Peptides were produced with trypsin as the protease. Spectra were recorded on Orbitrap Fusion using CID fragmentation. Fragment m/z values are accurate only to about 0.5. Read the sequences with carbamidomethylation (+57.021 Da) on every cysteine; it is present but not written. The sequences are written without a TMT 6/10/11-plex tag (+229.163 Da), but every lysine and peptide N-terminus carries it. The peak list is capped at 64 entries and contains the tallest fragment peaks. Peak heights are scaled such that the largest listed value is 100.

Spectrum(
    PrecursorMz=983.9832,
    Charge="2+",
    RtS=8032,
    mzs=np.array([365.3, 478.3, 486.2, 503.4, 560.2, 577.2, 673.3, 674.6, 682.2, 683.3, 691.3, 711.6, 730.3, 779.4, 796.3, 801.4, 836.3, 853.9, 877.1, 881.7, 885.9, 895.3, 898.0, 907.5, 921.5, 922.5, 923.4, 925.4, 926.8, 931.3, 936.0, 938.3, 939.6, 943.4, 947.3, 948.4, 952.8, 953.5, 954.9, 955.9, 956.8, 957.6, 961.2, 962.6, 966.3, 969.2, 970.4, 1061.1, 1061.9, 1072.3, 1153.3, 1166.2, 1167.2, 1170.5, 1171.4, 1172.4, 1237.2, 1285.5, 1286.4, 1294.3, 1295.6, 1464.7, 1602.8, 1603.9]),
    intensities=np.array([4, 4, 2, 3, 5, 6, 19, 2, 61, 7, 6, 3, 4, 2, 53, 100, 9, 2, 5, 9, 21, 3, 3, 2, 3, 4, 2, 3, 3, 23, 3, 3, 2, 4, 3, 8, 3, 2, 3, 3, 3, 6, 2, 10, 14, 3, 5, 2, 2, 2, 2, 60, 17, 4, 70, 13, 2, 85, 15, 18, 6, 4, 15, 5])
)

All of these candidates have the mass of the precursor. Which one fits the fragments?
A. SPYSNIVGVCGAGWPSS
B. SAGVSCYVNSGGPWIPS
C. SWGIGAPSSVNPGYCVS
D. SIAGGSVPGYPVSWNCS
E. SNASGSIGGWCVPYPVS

C; SWGIGAPSSVNPGYCVS. Number of matched b and y ions: 1 for A, 2 for B, 17 for C, 3 for D and 0 for E.

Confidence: firm, 99%
Marked peaks: y6+ at 682.2, y7+ +N at 796.3, y8+ +V at 895.3, y11+ +PSS at 1166.2, y13+ +GA at 1294.3, y15+ +GI at 1464.7, b2+ +SW at 503.4, b3+ +G at 560.2, b4+ +I at 673.3, b5+ +G at 730.3, b6+ +A at 801.4, b9+ +PSS at 1072.3, b10+ +V at 1171.4, b11+ +N at 1285.5, b14+ +PGY at 1602.8, y6+ isotope at 683.3, y11+ isotope at 1167.2, b10+ isotope at 1172.4, b11+ isotope at 1286.4, b14+ isotope at 1603.9